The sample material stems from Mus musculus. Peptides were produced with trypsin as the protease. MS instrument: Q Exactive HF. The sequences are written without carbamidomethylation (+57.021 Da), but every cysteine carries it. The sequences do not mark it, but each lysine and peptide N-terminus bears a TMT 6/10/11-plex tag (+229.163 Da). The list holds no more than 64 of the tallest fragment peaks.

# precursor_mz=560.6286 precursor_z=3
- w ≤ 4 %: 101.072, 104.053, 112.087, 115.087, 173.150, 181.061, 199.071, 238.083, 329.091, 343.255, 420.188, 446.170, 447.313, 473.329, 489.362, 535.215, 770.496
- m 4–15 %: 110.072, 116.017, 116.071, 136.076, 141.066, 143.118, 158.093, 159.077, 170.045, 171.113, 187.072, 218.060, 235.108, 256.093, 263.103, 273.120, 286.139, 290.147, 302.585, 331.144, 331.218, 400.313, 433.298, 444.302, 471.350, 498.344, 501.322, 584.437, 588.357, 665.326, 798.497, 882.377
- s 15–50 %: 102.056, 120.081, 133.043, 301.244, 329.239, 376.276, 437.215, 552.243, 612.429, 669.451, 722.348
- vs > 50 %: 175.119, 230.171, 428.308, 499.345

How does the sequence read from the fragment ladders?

A precursor at m/z 560.6286 with charge 3+ means a neutral mass of 1678.864 Da.

y series, read from the C-terminus, beginning at water plus a proton (19.018):
y1 175.119: +156.101 = R
y2 290.147: +115.028 = D
y3 437.215: +147.068 = F
y4 552.243: +115.028 = D
y5 665.326: +113.083 = L/I
y6 722.348: +57.022 = G
y7 882.377: +160.029 = C(+57.02)
From the final y ion to the whole peptide (MH+): 797.49 = a gap of unknown composition

Reading the b ions from the N-terminus, with a proton (1.007) as the start:
b1 329.239: +328.232 = V with the terminal +229.16
b2 428.308: +99.069 = V
b3 499.345: +71.037 = A
b4 612.429: +113.084 = L/I
b5 669.451: +57.022 = G
b6 798.497: +129.046 = E

For the matched peptide, VVAIGECGLDFDR, the calculated mass is 1678.855 Da. Note that the steps do not separate L from I.

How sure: confident
Assigned peaks: b3 at 499.345, whole tag at 230.171, b2 at 428.308, y1 at 175.119, b1 at 329.239, y3 at 437.215, b5 at 669.451, y6 at 722.348, y4 at 552.243, b4 at 612.429, imm. C(cam) at 133.043, imm. E at 102.056, imm. F at 120.081, a1 at 301.244, int. VA-CO at 143.118, int. DF-CO at 235.108, b6 at 798.497, y2-NH3 at 273.120, y1-NH3 at 158.093, y7 at 882.377, a3 at 471.350, int. GE at 187.072, int. CG at 218.060, y5 at 665.326, int. VA at 171.113, int. GLD at 286.139, a2 at 400.313, a4 at 584.437, int. DF at 263.103, int. CGL at 331.144, int. GE-CO at 159.077, y2 at 290.147, imm. R-NH3 at 112.087, y4-NH3 at 535.215, a6 at 770.496, y3-NH3 at 420.188, int. CGLD at 446.170